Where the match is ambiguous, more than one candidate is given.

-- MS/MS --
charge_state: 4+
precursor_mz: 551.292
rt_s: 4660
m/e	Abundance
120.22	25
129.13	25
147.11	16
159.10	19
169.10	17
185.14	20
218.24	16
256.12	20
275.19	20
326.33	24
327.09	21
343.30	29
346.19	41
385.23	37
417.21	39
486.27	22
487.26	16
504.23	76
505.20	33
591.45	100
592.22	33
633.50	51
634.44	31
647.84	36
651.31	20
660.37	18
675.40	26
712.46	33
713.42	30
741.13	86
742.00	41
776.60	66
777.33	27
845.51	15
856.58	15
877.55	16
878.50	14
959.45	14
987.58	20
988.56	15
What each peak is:
129.13,y1-H2O
147.11,y1
159.10,immonium W
218.24,y2
275.19,y3
326.33,y7²⁺
343.30,b2
346.19,y4
417.21,y5
486.27,y6-H2O
504.23,y6
505.20,y6 M+1
591.45,b10²⁺
647.84,b11²⁺
651.31,y7
712.46,b12²⁺
741.13,b13²⁺
776.60,b14²⁺
987.58,b8
988.56,b8 M+1
Match: WRFPSLSLHGIEGAFSAAGAK, 99%
PTMs: none; Theoretical neutral mass: 2201.1382 Da; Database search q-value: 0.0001; Measured neutral mass: 2201.139 Da; Order taken from the database: W1-R2, F3-L8, H9-G10

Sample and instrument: Sample origin: Xenopus laevis. The digesting enzyme was trypsin. The fragmentation method was HCD, and the measurements were made on Orbitrap Fusion. Expect fragment mass errors of up to 0.5 m/z.